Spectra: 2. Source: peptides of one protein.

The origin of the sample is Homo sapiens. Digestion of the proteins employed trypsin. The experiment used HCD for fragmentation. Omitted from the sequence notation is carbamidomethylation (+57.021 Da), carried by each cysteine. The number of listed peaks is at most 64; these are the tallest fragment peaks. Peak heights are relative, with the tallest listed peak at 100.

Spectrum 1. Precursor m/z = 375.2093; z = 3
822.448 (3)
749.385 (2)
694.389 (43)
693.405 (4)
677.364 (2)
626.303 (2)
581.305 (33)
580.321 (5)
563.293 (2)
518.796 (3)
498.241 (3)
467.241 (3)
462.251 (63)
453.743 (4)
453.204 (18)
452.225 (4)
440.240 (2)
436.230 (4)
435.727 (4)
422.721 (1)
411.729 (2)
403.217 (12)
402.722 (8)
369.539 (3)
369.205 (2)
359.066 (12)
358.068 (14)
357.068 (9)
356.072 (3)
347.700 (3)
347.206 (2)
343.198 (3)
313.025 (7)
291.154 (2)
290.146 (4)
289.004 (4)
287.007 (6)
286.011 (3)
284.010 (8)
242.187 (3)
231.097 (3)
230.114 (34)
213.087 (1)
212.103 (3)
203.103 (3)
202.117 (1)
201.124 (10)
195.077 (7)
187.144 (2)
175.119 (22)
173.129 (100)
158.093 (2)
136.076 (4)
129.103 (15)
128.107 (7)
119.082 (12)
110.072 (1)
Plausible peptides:
  SITQIKYN(+0.98)R (0.99)
Marked peaks:
| m/z | ion |
|---|---|
| 136.076 | imm. Y |
| 158.093 | y1-NH3 |
| 173.129 | a2 |
| 175.119 | y1 |
| 201.124 | b2 |
| 202.117 | int TQ-CO |
| 212.103 | int TQ-H2O |
| 230.114 | int TQ |
| 242.187 | int IK |
| 290.146 | y2 |
| 291.154 | y4++ |
| 343.198 | int ITQ |
| 347.700 | y5++ |
| 369.205 | prec-H2O+++ |
| 403.217 | y6-NH3++ |
| 411.729 | y6++ |
| 453.743 | y7-NH3++ |
| 462.251 | y7++ |
| 518.796 | y8++ |
| 563.293 | y4-H2O |
| 581.305 | y4 |
| 677.364 | y5-NH3 |
| 694.389 | y5 |
| 822.448 | y6 |

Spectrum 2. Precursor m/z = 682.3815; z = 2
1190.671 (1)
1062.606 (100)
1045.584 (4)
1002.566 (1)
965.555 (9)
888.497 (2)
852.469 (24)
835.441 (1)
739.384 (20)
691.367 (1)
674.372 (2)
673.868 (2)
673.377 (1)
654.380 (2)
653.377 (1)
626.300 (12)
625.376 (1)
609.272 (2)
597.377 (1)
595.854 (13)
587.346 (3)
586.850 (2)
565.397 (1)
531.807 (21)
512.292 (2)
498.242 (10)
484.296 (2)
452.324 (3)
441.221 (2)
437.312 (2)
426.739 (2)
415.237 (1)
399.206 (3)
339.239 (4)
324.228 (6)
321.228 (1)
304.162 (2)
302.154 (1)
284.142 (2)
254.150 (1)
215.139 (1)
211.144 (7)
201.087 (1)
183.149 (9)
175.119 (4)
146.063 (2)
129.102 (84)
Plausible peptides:
  (+42.01)-MKPILLQGHER (0.99)
Marked peaks:
| m/z | ion |
|---|---|
| 146.063 | a1 |
| 175.119 | y1 |
| 183.149 | int PI-CO |
| 211.144 | int PI |
| 284.142 | b2-H2O |
| 302.154 | b2 |
| 304.162 | y2 |
| 324.228 | int PIL |
| 339.239 | int KPI |
| 399.206 | b3 |
| 426.739 | y7++ |
| 437.312 | int PILL |
| 441.221 | y3 |
| 452.324 | int KPIL |
| 484.296 | a4 |
| 498.242 | y4 |
| 512.292 | b4 |
| 531.807 | y9++ |
| 586.850 | y10-H2O++ |
| 587.346 | y10-NH3++ |
| 595.854 | y10++ |
| 597.377 | a5 |
| 609.272 | y5-NH3 |
| 625.376 | b5 |
| 626.300 | y5 |
| 673.377 | prec-H2O++ |
| 673.868 | prec-NH3++ |
| 674.372 | prec-NH3++ isotope |
| 739.384 | y6 |
| 835.441 | y7-NH3 |
| 852.469 | y7 |
| 965.555 | y8 |
| 1045.584 | y9-NH3 |
| 1062.606 | y9 |

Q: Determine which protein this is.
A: Eukaryotic translation initiation factor 3 subunit I (EIF3I, Q13347).

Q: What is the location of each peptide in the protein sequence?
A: MKPILLQGHER (1-11), SITQIKYNR (12-20).

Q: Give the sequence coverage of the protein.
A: 20 of 325 residues covered (6%).